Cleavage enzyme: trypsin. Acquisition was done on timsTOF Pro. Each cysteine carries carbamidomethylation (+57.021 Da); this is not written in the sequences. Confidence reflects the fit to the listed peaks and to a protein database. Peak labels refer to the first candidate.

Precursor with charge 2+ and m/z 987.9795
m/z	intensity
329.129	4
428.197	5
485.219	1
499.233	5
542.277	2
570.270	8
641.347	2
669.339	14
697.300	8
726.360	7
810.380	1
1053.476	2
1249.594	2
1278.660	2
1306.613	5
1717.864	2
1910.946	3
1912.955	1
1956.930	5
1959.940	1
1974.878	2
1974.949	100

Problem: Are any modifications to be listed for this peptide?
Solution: Affirmative: oxidation on M17.

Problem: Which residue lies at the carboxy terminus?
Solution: Arginine, R.

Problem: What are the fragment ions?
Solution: 485.219 (y3), 697.300 (y5), 810.380 (y6), 1053.476 (y8), 1249.594 (y10), 1306.613 (y11), 1717.864 (y16), 329.129 (b3), 428.197 (b4), 499.233 (b5), 570.270 (b6), 669.339 (b7), 726.360 (b8), 1278.660 (b13), 542.277 (a6), 641.347 (a7), 1974.949 (p)

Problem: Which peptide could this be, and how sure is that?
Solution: CPAVAAVGPVENLPDYM[Oxidation]R, probability 0.99

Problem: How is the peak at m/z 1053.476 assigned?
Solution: The peak at m/z 1053.476 is assigned to y8, which represents the last 8 residues (ENLPDYMR), charge 1+.

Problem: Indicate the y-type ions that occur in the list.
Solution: y3, y5, y6, y8, y10, y11 and y16.